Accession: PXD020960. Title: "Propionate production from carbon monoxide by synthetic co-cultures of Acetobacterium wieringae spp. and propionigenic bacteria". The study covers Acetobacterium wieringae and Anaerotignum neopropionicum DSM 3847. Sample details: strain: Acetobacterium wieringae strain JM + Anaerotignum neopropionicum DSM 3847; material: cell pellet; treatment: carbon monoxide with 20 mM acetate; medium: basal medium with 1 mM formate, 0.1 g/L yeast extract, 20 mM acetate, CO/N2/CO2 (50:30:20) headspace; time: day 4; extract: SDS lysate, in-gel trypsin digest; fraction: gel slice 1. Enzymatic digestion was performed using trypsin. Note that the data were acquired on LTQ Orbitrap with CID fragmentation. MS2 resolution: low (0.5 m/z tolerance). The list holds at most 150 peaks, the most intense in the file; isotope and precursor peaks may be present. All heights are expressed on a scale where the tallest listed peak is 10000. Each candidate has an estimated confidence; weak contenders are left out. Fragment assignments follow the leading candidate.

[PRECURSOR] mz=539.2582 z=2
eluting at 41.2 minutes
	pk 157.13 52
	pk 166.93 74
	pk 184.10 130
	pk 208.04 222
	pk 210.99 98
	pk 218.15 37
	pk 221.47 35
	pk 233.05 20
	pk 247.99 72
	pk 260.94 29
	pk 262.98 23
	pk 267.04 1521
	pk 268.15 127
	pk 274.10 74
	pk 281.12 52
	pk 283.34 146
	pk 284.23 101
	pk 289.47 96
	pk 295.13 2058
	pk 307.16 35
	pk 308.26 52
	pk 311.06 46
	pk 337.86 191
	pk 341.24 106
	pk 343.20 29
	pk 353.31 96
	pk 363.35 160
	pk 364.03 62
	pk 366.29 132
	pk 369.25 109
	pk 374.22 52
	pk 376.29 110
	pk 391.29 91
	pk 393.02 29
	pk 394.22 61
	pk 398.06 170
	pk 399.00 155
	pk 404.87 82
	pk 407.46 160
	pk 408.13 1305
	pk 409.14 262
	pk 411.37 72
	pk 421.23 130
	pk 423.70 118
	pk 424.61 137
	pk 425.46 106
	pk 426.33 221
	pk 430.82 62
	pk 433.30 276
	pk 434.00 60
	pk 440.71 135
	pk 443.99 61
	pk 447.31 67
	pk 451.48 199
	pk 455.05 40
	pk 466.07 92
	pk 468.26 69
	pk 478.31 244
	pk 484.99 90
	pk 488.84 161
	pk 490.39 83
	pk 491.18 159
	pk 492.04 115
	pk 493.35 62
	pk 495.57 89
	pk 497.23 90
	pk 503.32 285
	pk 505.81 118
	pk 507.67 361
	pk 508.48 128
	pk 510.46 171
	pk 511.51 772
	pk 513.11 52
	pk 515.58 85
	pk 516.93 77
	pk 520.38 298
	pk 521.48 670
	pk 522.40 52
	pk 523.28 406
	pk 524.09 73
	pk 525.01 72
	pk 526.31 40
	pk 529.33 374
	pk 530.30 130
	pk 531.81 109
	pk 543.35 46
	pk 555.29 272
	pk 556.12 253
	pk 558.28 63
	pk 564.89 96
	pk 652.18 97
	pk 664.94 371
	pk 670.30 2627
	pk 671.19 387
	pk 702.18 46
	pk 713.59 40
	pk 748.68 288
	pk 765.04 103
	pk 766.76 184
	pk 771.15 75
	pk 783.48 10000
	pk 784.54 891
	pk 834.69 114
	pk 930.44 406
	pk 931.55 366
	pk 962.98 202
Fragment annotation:
408.13,y3
555.29,y4
783.48,y6
930.44,y7
295.13,b2
523.28,b4
267.04,a2
670.30,y5 or b5
409.14,y3 isotope
524.09,b4 isotope
784.54,y6 isotope
Likeliest peptide: FFLDFTC(+57.02)K (secure, 99%)
Mods: carbamidomethylation on C7
Elemental formula: C52H72N10O13S
Theoretical neutral mass: 1076.5001 Da
Precursor mass error: +1.6 ppm
Bonds covered: 4 of 7
Order not shown by the fragments: L3-D4, T6-K8